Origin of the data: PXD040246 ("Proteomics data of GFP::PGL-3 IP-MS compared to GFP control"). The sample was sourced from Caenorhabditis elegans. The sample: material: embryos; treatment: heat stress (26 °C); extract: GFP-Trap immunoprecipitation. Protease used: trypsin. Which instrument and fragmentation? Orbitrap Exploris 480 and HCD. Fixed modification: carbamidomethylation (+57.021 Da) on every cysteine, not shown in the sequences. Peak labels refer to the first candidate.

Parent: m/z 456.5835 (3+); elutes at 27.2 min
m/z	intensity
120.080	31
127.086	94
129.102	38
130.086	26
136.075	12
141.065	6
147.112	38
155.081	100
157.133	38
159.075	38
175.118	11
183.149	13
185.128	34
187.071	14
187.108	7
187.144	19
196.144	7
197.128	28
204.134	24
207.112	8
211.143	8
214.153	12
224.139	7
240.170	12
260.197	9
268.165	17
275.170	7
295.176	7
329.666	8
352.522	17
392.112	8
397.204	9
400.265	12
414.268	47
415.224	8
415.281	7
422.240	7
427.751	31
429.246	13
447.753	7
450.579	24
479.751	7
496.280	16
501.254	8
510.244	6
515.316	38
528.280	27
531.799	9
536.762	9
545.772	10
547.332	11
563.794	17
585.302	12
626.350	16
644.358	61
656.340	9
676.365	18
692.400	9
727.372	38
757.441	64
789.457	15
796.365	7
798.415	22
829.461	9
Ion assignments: {"147.112": "y1+ +K", "260.197": "y2+ +I", "692.400": "y6+", "829.461": "y7+ +H", "479.751": "y8++ +E", "528.280": "y9++ +P", "352.522": "y9+++", "563.794": "y10++ +A", "129.102": "y1-H2O+", "130.086": "y1-NH3+", "414.268": "y4-H2O+", "515.316": "y5-CH4SO+", "447.753": "y8-CH4SO++", "496.280": "y9-CH4SO++", "531.799": "y10-CH4SO++", "224.139": "b2-H2O+", "295.176": "b3-H2O+", "329.666": "b6-H2O++", "510.244": "b9-H2O++", "545.772": "b10-H2O++", "214.153": "a2+", "450.579": "prec-H2O+++"}
Candidate: QLAPEHLM[Oxidation]TAIK
Confidence: 99%
Other candidates: none
PTMs: oxidation on M8
Calculated monoisotopic mass: 1366.7279 Da
Mass error: +0.6 ppm
Explained intensity: 30%
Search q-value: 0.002
Source protein: Exportin-2 (xpo-2, Q965V4)
Protein positions: 481-492
Protein's organism: Caenorhabditis elegans
Neutral mass: 1366.729 Da